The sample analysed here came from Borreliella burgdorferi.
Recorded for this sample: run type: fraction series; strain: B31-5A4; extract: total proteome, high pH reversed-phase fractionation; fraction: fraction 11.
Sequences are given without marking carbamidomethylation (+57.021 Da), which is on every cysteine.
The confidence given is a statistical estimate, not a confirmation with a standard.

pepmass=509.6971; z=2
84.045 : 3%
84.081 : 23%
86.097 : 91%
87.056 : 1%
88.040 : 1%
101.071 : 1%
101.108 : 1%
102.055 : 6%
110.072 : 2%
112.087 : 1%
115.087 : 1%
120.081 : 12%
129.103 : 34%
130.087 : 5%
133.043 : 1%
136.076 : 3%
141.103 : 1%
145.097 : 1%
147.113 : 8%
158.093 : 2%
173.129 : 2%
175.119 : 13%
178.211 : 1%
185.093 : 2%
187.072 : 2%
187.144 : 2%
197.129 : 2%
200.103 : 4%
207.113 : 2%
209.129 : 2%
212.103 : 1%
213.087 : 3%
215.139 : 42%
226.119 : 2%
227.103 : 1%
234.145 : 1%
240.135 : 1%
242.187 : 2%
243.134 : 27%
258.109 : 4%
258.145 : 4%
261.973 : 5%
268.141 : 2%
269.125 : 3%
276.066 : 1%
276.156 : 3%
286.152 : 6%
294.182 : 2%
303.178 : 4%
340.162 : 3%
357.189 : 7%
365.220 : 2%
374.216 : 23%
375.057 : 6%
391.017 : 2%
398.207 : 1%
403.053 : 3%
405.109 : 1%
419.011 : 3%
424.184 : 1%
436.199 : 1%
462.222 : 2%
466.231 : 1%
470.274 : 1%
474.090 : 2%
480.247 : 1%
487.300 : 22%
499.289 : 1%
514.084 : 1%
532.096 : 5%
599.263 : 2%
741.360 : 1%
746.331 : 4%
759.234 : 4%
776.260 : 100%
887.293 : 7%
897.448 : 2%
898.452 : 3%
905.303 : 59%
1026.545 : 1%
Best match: no peptide assigned